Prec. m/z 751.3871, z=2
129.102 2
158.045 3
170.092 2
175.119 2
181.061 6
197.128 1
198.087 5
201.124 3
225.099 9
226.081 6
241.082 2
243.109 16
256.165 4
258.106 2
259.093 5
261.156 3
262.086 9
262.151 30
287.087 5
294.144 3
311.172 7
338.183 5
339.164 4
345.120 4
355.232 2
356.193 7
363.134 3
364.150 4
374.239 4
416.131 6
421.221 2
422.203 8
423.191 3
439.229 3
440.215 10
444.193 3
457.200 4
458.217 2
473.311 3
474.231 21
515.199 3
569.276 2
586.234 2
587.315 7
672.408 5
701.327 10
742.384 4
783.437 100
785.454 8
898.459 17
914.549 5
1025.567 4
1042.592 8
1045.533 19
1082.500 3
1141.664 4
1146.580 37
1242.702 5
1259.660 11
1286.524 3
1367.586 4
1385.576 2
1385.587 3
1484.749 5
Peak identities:
175.12 y1 +R
262.15 y2 +S
474.23 y4 +PD
587.32 y5 +L
783.44 y7 +PV
898.46 y8 +D
1045.53 y9 +F
1146.58 y10 +T
1259.66 y11 +I
243.11 b2 +QN
356.19 b3 +I
457.20 y4-NH3
225.10 b2-H2O
226.08 b2-NH3
338.18 b3-H2O
339.16 b3-NH3
439.23 b4-H2O
440.22 b4-NH3
701.33 b6-H2O
742.38 precursor-H2O^2
197.13 internal-PV
364.15 internal-TFD
Top hit: QNITFDPVLPDSR
Estimated probability: 99%
Calculated mass: 1500.7573 Da
Precursor mass error: +1.6 ppm
Share of listed intensity explained: 66%
Cleavages seen: 9 of 12
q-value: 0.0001
From protein: Disks large-associated protein 5 (LOC113498094, A0A7E5VZM5)
Residues: 188-200
Protein's organism: Trichoplusia ni
Observed mass: 1500.760 Da
Order not fixed by the main ion series: Q1-N2, P7-V8, P10-D11

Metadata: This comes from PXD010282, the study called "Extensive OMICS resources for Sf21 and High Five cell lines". Species in the dataset: Spodoptera frugiperda and Trichoplusia ni. The sample: strain: High Five; material: cells; extract: tryptic peptides, high pH reversed-phase prefractionated; method: MaxQuant Andromeda peak list, HCD FTMS. The sample was digested using trypsin. The software merged each recognised isotope cluster into one peak at charge 1.